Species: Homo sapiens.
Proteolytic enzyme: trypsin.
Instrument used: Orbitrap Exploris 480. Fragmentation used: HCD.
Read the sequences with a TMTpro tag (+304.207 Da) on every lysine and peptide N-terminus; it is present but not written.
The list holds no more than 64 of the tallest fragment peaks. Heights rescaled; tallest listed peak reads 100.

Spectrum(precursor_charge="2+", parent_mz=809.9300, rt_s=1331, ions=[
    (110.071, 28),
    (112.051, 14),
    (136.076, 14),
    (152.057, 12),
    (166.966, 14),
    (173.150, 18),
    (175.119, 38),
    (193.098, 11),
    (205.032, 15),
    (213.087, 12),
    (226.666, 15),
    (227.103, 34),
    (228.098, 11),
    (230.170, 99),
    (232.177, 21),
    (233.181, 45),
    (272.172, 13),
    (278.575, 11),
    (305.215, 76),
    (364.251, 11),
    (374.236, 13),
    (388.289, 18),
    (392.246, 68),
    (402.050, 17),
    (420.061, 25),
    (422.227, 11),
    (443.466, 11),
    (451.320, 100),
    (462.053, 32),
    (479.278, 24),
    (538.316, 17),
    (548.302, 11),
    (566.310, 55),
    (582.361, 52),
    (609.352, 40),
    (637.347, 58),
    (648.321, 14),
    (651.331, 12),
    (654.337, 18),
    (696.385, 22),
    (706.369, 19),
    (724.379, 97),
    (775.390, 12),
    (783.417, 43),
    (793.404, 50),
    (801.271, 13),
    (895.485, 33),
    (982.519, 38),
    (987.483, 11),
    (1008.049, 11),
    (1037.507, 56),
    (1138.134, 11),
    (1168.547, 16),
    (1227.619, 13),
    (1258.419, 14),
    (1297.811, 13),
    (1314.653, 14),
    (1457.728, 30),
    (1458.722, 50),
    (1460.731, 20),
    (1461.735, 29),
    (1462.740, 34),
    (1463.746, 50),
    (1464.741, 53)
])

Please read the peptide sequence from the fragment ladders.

The neutral mass is 1617.845 Da for the 2+ precursor at m/z 809.9300.

y series, reading in from the C-terminus, initial value water plus a proton (19.018):
y1 451.320: +432.302 = K(+304.21)
y2 582.361: +131.041 = M
y? 895.485: +313.124 = a gap of unknown composition
y? 982.519: +87.034 = S
y? 1227.619: +245.100 = a gap that fits M + N (order open)
From the last y ion to the whole peptide (MH+): 391.23 = S with the terminal +304.21

b ions, from the N-terminus, starting at a proton (1.007):
b1 392.246: +391.239 = S with the terminal +304.21
b2 479.278: +87.032 = S
b3 566.310: +87.032 = S
b4 637.347: +71.037 = A
b5 724.379: +87.032 = S
b? 1037.507: +313.128 = a gap of unknown composition
b? 1168.547: +131.040 = M
From the last b ion to the whole peptide (MH+ - H2O): 432.30 = K(+304.21)

What the steps support is SSSAS[313.128 Da]MK; they leave the rest open.

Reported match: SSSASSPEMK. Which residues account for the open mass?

Gap 313.128 -> SPE (313.127)
Whole peptide: calculated 1617.853 Da, measured 1617.845.

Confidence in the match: confident
Peak labels:
m/z 451.320: y_1
m/z 582.361: y_2
m/z 895.485: y_5
m/z 982.519: y_6
m/z 1227.619: y_9
m/z 392.246: b_1
m/z 479.278: b_2
m/z 566.310: b_3
m/z 637.347: b_4
m/z 724.379: b_5
m/z 1037.507: b_8
m/z 1168.547: b_9
m/z 548.302: b_3-H2O
m/z 706.369: b_5-H2O
m/z 793.404: b_6-H2O
m/z 364.251: a_1
m/z 538.316: a_3
m/z 609.352: a_4
m/z 696.385: a_5
m/z 305.215: whole tag